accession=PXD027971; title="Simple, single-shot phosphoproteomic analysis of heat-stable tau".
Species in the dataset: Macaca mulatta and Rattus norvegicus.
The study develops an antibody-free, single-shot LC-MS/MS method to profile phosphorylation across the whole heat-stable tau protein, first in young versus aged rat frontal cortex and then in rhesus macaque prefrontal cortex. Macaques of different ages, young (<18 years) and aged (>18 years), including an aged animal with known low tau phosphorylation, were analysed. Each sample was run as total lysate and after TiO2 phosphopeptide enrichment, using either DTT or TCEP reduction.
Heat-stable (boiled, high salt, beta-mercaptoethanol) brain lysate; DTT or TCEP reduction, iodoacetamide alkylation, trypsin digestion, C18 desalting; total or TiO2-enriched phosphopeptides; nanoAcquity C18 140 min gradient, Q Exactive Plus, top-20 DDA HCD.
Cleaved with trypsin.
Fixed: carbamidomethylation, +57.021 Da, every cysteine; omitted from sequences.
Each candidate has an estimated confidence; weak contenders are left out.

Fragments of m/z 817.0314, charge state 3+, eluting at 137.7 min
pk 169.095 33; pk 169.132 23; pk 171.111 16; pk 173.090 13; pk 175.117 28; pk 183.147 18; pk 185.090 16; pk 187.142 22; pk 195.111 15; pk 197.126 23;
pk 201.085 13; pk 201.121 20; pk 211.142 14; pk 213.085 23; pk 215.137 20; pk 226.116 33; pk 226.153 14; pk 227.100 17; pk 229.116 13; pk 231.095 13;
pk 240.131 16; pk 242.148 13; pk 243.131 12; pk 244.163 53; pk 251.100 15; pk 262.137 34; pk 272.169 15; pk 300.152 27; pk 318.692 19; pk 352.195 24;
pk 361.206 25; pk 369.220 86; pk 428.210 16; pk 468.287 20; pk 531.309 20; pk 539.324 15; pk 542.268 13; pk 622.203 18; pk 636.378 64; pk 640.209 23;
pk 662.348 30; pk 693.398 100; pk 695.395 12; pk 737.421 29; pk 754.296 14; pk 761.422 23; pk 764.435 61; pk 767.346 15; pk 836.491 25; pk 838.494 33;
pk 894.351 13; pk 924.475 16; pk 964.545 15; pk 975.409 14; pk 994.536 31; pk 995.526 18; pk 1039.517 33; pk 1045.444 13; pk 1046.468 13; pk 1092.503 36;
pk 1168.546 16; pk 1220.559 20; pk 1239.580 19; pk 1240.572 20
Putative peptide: EEDHEPDKTEAEDYVMAVVDK, 0.99
Theoretical neutral mass: 2448.0639 Da
Precursor mass error: +3.5 ppm
Cleavages seen: 9 of 20
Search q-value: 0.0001
Source protein: Microtubule-associated protein 1B (Map1b, P15205)
Residues: 1025-1045
Taxon: Rattus norvegicus
Precursor neutral mass: 2448.072 Da
Order not fixed by the main ion series: E1-E5, P6-E10, E12-D13, A17-V18, D20-K21
Fragment ions:
231.095  a2
262.137  y2
361.206  y3
531.309  y5
622.203  b5-H2O
640.209  b5
662.348  y6
754.296  b13-H2O(2+)
761.422  y7
894.351  b15(2+)
924.475  y8
1168.546  y10
1239.580  y11